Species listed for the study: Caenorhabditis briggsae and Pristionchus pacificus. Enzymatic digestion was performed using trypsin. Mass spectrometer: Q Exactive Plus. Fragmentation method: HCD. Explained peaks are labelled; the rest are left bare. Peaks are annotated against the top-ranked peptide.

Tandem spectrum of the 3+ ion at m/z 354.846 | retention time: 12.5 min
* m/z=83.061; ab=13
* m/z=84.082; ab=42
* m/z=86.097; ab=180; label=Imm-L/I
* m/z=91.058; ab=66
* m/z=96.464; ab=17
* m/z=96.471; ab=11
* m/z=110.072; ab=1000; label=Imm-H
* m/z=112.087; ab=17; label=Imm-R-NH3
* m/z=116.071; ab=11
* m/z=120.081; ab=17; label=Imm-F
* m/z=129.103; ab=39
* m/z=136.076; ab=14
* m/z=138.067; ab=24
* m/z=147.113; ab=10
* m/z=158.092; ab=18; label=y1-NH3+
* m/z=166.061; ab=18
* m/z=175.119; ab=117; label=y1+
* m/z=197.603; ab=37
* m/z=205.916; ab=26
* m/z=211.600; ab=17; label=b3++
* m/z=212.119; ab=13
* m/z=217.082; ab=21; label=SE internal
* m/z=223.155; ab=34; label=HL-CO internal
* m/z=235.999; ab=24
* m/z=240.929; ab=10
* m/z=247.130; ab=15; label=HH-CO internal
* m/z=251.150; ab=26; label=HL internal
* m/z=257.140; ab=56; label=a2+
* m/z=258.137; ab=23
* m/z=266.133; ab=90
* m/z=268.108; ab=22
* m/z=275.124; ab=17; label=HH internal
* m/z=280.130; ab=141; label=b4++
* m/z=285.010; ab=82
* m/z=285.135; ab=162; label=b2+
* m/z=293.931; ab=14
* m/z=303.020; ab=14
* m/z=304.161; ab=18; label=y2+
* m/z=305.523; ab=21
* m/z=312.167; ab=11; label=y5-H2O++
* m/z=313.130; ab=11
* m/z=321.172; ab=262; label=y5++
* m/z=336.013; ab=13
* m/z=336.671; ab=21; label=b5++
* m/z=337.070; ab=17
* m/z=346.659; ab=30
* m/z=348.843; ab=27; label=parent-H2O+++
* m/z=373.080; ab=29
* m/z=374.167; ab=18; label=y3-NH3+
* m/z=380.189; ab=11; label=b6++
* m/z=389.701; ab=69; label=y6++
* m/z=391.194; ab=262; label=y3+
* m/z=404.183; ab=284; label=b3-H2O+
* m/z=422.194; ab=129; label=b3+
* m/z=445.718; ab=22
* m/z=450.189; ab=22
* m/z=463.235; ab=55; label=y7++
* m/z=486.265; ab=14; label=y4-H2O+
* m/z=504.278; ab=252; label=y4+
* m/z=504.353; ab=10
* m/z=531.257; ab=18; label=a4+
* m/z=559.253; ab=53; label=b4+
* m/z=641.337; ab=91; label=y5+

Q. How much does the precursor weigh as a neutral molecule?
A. 1061.516 Da, i.e. (m/z − 1.00728) × 3.

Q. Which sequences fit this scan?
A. HFHHLSER
Probability correct: 0.99
Next best: none in contention

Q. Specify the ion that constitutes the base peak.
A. m/z 110.072 is identified as Imm-H, representing the immonium ion of histidine.